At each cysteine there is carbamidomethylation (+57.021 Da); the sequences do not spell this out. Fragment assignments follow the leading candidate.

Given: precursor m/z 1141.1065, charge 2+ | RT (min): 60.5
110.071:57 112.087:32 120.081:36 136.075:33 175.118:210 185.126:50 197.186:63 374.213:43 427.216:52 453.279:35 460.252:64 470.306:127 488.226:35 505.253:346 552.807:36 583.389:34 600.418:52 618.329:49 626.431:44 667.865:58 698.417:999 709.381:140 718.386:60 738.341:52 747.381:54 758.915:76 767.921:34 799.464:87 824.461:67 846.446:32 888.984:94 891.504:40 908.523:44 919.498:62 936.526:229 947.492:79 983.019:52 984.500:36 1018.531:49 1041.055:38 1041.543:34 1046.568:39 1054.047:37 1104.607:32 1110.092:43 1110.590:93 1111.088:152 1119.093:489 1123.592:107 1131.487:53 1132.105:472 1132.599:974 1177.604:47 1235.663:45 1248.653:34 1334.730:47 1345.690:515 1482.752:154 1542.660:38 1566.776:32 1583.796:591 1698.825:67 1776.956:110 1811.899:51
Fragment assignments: imm H 110.071; imm R-17 112.087; y1 175.118; y4 374.213; b4-17 453.279; b4 470.306; y5-17 488.226; y5 505.253; b10^2 552.807; b5 583.389; b11^2 618.329; b12^2 667.865; b6 698.417; b13-18^2 709.381; b13^2 718.386; y7 747.381; b14-18^2 758.915; b14^2 767.921; b7 799.464; b15^2 824.461; y8 846.446; b16^2 888.984; a8 908.523; b8-17 919.498; b8 936.526; y9 947.492; b18^2 983.019; y18^2 984.500; b19^2 1018.531; y19^2 1041.055; y10 1046.568; b20^2 1054.047; b10 1104.607; p-18^2 1132.105; p-17^2 1132.599; y11 1177.604; b11 1235.663; y12 1248.653; b12 1334.730; y13 1345.690; y14 1482.752; y15-17 1566.776; y15 1583.796; y16 1698.825; b16 1776.956; y17 1811.899
Possible identities:
#1 VTLRLDTHPAMVTVLEMGAAR (99%)
Modifications: none | Calculated monoisotopic mass: 2280.2082 Da | Cleavages seen: 19 of 20 | Protein's organism: Homo sapiens | Precursor neutral mass: 2280.198 Da

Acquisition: The sample originates from Homo sapiens. Conditions of this sample: strain: HEK293; material: cells; extract: total proteome; method: SILAC labelling; fraction: 12. The digesting enzyme was trypsin. How were the ions fragmented? By HCD.